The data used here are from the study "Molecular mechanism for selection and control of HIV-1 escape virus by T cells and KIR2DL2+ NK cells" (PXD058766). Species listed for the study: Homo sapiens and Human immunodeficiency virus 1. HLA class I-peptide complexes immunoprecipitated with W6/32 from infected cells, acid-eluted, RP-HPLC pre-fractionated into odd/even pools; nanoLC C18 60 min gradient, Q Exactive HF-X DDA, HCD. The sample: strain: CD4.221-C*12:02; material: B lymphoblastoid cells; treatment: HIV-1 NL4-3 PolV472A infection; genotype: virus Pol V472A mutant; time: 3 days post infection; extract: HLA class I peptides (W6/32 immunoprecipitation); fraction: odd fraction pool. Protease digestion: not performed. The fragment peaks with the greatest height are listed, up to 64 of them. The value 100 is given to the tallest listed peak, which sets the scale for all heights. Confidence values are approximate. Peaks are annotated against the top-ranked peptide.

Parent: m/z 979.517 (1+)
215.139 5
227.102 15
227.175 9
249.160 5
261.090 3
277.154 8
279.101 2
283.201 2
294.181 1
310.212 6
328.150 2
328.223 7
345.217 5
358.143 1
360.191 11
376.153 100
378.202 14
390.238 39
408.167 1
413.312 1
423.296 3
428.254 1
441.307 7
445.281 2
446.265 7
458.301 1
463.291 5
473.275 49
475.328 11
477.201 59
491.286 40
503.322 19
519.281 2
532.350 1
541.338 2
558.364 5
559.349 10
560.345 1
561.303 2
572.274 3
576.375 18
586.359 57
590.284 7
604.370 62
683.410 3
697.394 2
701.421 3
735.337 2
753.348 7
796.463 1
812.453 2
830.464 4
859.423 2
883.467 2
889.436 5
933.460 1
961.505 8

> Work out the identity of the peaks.
| m/z | ion |
|---|---|
| 279.101 | y2 |
| 376.153 | y3 |
| 477.201 | y4 |
| 590.284 | y5 |
| 753.348 | y6 |
| 227.175 | b2 |
| 390.238 | b3 |
| 503.322 | b4 |
| 604.370 | b5 |
| 701.421 | b6 |
| 830.464 | b7 |
| 261.090 | y2-H2O |
| 358.143 | y3-H2O |
| 572.274 | y5-H2O |
| 735.337 | y6-H2O |
| 586.359 | b5-H2O |
| 683.410 | b6-H2O |
| 812.453 | b7-H2O |
| 475.328 | a4 |
| 576.375 | a5 |
| 961.505 | p-H2O |
| 215.139 | internal-IT |
| 227.102 | internal-PE |
| 249.160 | internal-LY-CO |
| 277.154 | internal-LY |
| 328.150 | internal-TPE |
| 360.191 | internal-YIT-H2O |
| 378.202 | internal-YIT |
| 491.286 | internal-LYIT |

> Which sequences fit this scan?
ILYITPEM
Confidence: 99%

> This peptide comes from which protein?
ATP-dependent DNA helicase Q5 (RECQL5, O94762, Homo sapiens), residues 125 to 132.

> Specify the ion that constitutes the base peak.
The peak at m/z 376.153 is the ion y3, which here means the last 3 residues (PEM), charge 1+.

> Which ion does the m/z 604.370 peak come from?
m/z 604.370 corresponds to b5, i.e. the first 5 residues (ILYIT), charge 1+.

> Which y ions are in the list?
y2, y3, y4, y5 and y6.